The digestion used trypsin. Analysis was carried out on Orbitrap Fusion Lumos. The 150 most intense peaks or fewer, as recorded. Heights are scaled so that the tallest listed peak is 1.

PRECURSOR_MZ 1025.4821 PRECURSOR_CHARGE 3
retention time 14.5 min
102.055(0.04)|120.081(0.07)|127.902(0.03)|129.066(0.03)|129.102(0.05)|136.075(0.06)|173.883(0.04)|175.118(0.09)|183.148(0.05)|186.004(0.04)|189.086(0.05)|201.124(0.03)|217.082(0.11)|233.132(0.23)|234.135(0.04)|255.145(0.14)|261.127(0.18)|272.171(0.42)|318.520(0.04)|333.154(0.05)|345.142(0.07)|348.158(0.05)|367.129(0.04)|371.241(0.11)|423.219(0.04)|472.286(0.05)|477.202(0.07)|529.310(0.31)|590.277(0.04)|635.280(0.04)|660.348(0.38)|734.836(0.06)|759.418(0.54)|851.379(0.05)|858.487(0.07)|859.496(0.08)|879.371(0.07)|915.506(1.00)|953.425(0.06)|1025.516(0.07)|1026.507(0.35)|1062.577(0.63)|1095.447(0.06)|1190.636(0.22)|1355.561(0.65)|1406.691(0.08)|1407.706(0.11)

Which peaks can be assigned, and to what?
y1 175.118
y2 272.171
y3 371.241
y4 472.286
y5 529.310
y6 660.348
y7 759.418
y8 858.487
y9 915.506
y10 1062.577
y11 1190.636
y13 1406.691
b2 261.127
b3 348.158
b4 477.202
b5 590.277
b11 1355.561
b12^2 734.836
y2-17 255.145
a2 233.132
internal-SE-28 189.086
internal-LS 201.124
internal-SE 217.082
internal-QFG 333.154
internal-SEQ 345.142
Imm-E 102.055
Imm-F 120.081
Imm-Y 136.075
a2 M+1 234.135
y13 M+1 1407.706

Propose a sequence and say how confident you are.
M[Oxidation]LSELKDEYDDLAESEQFGVVMGTVPR
How sure: 99%